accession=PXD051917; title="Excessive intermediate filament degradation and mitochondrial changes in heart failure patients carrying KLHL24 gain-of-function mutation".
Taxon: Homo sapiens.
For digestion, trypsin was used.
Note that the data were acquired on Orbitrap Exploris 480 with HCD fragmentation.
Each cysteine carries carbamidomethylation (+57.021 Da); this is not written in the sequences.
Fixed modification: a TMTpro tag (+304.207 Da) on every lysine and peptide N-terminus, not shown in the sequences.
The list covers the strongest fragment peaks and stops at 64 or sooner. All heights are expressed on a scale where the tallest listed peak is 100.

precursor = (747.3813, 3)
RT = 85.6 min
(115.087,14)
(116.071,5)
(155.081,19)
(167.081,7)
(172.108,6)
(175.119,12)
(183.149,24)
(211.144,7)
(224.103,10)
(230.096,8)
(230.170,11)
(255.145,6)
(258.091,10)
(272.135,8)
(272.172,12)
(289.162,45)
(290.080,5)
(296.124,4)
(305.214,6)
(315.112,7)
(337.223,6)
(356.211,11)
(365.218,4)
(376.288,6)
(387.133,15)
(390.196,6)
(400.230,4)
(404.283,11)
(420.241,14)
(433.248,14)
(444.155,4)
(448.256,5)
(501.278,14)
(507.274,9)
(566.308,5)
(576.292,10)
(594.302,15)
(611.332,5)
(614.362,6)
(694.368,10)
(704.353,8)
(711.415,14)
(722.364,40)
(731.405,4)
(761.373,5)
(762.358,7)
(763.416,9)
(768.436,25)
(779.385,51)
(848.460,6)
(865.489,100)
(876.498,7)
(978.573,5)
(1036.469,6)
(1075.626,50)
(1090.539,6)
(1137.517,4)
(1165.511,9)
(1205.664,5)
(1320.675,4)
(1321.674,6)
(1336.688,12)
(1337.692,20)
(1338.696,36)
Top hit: DSSQGPCEPLPGPLTQPR (high, 99%)
Error: -0.3 ppm; Intensity explained: 69%; Backbone bonds with an ion: 16 of 17; Protein: Protein transport protein Sec16A (SEC16A, O15027); Position in protein: 101-118; Observed mass: 2239.122 Da; Stretches of unproven order: P6-C7
Ions assigned:
mz,ion
175.119,y1
272.172,y2
400.230,y3
501.278,y4
614.362,y5
711.415,y6
356.211,y6++
768.436,y7
865.489,y8
433.248,y8++
978.573,y9
1075.626,y10
420.241,b1
507.274,b2
594.302,b3
722.364,b4
779.385,b5
1036.469,b7
1165.511,b8
255.145,y2-NH3
848.460,y8-NH3
576.292,b3-H2O
704.353,b4-H2O
761.373,b5-H2O
762.358,b5-NH3
566.308,a3
694.368,a4
1137.517,a8
155.081,internal-GP
183.149,internal-PL-CO
211.144,internal-PL
230.096,internal-PC-CO
258.091,internal-PC
290.080,internal-CE
315.112,internal-GPC
365.218,internal-PLPG
387.133,internal-PCE
444.155,internal-GPCE
305.214,tag ion
Probable second peptide in the scan: VTEELLTDNR (2+, m/z 747.41): y2 289.162, y6 731.405, b4 763.416, b5 876.498, y9 1090.539, b8 1205.664